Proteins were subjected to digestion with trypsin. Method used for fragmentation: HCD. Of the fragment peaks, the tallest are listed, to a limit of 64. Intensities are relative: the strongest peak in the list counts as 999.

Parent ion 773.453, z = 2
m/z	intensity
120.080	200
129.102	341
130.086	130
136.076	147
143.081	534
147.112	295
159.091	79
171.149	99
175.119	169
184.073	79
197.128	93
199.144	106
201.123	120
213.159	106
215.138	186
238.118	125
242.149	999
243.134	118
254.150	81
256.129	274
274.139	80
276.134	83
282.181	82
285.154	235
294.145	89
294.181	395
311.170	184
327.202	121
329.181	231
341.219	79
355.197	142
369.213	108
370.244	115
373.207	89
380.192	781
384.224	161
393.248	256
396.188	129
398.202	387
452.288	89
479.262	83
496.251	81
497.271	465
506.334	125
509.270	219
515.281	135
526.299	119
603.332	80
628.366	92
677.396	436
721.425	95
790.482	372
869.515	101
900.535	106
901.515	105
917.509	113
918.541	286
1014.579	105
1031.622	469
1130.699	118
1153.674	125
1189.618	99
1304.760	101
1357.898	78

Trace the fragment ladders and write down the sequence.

With a charge of 2+, the precursor at m/z 773.453 amounts to 1544.891 Da as a neutral molecule.

Stepping through the y ions from the C-terminus, beginning from water plus a proton (19.018):
y1 147.112: +128.094 = K
y2 294.181: +147.069 = F
y3 393.248: +99.067 = V
y4 506.334: +113.086 = L/I
y6 677.396: +171.062 = a gap consistent with G + N
y7 790.482: +113.086 = L/I
y8 918.541: +128.059 = Q
y9 1031.622: +113.081 = L/I
y10 1130.699: +99.077 = V
y12 1304.760: +174.061 = tentatively S + S
Whole peptide (MH+) minus the last y ion: 241.14 = a gap consistent with L/I + Q

b ladder, read from the N-terminal end, beginning with a proton (1.007):
b 143.081: +142.074 = tentatively A + A
b 242.149: +99.068 = V
b 329.181: +87.032 = S
b 515.281: +186.100 = a gap consistent with S + V
b 628.366: +113.085 = L/I
b 869.515: +241.149 = a gap consistent with L/I + Q

Joining the ladders at b 329.181 and y 1130.699: 87.03 = S

These steps get as far as {142.074}VSSVLQL{171.062}LVFK, leaving the gaps open. I and L are not distinguished.

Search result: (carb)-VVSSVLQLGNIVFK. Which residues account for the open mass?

The gap of 142.074 is (carb)-V, calculated 142.074.
The gap of 171.062 is GN, calculated 171.064.
The peptide's calculated mass is 1544.893 Da.

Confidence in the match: 0.99
Marked peaks: 120.080 imm(F), 129.102 y1-H2O, 130.086 y1-NH3, 143.081 b1, 147.112 y1, 213.159 int(VL), 242.149 b2, 256.129 int(VSS-H2O), 274.139 int(VSS), 285.154 int(LGN), 294.181 y2, 311.170 b3-H2O, 327.202 int(NIV), 329.181 b3, 341.219 int(VLQ), 373.207 int(VSSV), 384.224 int(GNIV), 393.248 y3, 398.202 b4-H2O, 497.271 b5-H2O, 506.334 y4, 515.281 b5, 628.366 b6, 677.396 y6, 790.482 y7, 869.515 b8, 901.515 y8-NH3, 918.541 y8, 1031.622 y9, 1130.699 y10, 1304.760 y12